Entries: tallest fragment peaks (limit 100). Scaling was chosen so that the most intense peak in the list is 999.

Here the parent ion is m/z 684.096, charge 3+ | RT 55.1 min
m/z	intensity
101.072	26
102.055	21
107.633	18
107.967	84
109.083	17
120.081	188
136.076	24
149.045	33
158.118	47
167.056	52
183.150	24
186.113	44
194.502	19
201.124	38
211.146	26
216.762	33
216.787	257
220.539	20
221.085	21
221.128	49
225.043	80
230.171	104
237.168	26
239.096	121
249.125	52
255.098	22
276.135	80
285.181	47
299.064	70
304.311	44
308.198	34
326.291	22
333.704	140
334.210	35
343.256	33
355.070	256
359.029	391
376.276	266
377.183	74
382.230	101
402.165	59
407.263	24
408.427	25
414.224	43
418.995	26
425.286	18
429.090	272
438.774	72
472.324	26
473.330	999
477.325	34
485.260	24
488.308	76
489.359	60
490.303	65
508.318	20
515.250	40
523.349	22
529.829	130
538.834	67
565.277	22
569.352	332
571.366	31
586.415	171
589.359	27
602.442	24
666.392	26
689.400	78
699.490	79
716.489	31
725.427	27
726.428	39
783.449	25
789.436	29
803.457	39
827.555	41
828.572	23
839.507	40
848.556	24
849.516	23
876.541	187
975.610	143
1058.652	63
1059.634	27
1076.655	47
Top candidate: [+229.1629]-EPLPPIVTFQLIPK[+229.1629] [near certain, 99%]
PTMs: a TMT 6/10/11-plex tag on the N-terminus and a TMT 6/10/11-plex tag on K14 | Formula: C94[13C]8H166N18[15N]2O23 | Theoretical neutral mass: 2049.2644 Da | Intensity explained: 48% | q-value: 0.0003 | Source protein: Neurogenic locus notch homolog protein 2 (Notch2, Q9QW30) | Organism: Rattus norvegicus | Measured neutral mass: 2049.266 Da
Peaks accounted for: {"y2": 473.330, "b3": 569.352, "y1": 376.276, "Imm-F": 120.081, "b6": 876.541, "y3": 586.415, "b7": 975.610, "y7-NH3 2+": 529.829, "intact tag": 230.171, "internal-FQ": 276.135, "y4": 699.490, "internal-TFQ": 377.183, "b8-H2O": 1058.652, "internal-TF": 249.125, "internal-TF-CO": 221.128, "b8": 1076.655, "y5": 827.555, "internal-VT": 201.124, "internal-PLP": 308.198, "y2 2+": 237.168, "Imm-Q": 101.072, "internal-PL": 211.146, "internal-PL-CO": 183.150, "internal-PPIV": 407.263, "Imm-E": 102.055}

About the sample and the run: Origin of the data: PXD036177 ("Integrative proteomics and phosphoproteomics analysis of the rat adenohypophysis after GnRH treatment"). The sample was prepared from Rattus norvegicus. Sample details: material: adenohypophysis; multiplexed conditions: negative control and GnRH (gonadorelin) treated. Peptides were produced with trypsin as the protease. The instrument was Q Exactive HF, and the fragmentation method was HCD.